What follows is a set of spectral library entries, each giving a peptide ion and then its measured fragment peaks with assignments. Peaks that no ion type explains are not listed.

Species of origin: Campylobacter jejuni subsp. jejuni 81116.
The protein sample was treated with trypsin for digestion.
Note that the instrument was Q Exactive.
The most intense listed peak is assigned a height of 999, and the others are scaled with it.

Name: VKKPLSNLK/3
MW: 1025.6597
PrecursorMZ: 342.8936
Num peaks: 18
129.102 999 y1-H2O
147.113 165 y1
211.145 93 b2-NH3
228.170 21 b2
242.188 18 y2-H2O
260.197 63 y2
298.176 41 int PLS
336.208 64 y6^2
357.215 36 y3-NH3
374.241 52 y3
400.255 32 y7^2
412.219 107 int PLSN
461.272 190 y4
525.303 67 int PLSNL
574.356 81 y5
653.395 66 y6-H2O
671.409 507 y6
799.501 42 y7
P(correct): 99%

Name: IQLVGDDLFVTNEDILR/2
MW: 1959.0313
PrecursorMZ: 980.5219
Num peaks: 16
102.055 119 Imm-E
120.081 461 Imm-F
175.119 270 y1
242.150 999 b2
270.181 101 int LVG
337.224 121 b3-H2O
387.150 80 int VGDD
401.285 133 y3
860.441 308 y7
959.507 251 y8
1106.574 344 y9
1219.639 210 y10
1334.688 163 y11
1506.740 716 y13
1605.783 321 y14
1718.865 257 y15
P(correct): 99%

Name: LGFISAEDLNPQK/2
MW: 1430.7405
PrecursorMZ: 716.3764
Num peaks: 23
120.081 999 Imm-F
130.084 49 y1-NH3
143.118 14 a2
147.110 78 y1
171.113 62 b2
226.118 152 int PQ
233.165 142 int FI-CO
258.144 62 y2-NH3
261.160 24 int FI
275.170 29 y2
318.181 238 b3
354.213 24 y3-H2O
372.224 401 y3
405.212 17 int GFIS
469.241 36 y4-NH3
486.267 78 y4
599.348 62 y5
714.379 56 y6
843.421 78 y7
914.457 105 y8
1001.490 400 y9
1114.575 79 y10
1318.658 25 y12
P(correct): 99%